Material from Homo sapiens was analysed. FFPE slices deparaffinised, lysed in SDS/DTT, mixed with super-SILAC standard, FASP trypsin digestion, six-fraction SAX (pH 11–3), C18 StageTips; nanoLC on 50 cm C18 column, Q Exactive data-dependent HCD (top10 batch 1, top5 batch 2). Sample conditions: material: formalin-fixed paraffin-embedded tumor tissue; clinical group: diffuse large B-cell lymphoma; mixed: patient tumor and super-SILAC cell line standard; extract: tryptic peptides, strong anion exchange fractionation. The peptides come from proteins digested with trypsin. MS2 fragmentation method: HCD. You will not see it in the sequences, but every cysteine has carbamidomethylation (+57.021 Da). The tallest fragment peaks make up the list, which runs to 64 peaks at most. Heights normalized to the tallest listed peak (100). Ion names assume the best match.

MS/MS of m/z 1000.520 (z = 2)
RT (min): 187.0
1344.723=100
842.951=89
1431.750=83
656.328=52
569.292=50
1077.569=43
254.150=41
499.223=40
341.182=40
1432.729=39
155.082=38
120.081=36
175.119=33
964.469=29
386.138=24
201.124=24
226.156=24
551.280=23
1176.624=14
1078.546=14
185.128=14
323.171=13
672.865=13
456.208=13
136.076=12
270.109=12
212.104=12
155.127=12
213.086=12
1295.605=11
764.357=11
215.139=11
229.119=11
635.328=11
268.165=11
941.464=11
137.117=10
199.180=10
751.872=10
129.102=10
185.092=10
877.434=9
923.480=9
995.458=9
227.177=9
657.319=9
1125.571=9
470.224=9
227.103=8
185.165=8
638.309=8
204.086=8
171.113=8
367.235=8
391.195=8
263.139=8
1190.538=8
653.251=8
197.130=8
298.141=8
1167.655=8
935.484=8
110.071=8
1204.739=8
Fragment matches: 1344.723 [y12], 842.951 [y16++], 1431.750 [y13], 656.328 [b7], 569.292 [b6], 1077.569 [y9], 254.150 [internal-PGV], 341.182 [internal-PGVS], 155.082 [internal-PG], 175.119 [y1], 964.469 [y8], 201.124 [b2], 551.280 [b6-H2O], 1176.624 [y10], 672.865 [y12++], 270.109 [internal-DPG], 213.086 [internal-DP], 764.357 [y6], 215.139 [internal-LT], 635.328 [y5], 268.165 [internal-PAV], 185.092 [internal-SP], 877.434 [y7], 923.480 [b10], 470.224 [b5], 638.309 [b7-H2O], 171.113 [internal-AV], 391.195 [y3], 197.130 [internal-LT-H2O], 298.141 [b3-H2O], 935.484 [y18-NH3++]
Suggested sequence: LSDPGVSPAVLSLEMLTDR
Reliability: 99%
Chemical formula: C86H146N22O30S
Backbone bonds with an ion: 13 of 18
Source protein: Tyrosine-protein kinase JAK3 (JAK3, P52333)
Location: 669-687
Species: Homo sapiens
Neutral mass: 1999.025 Da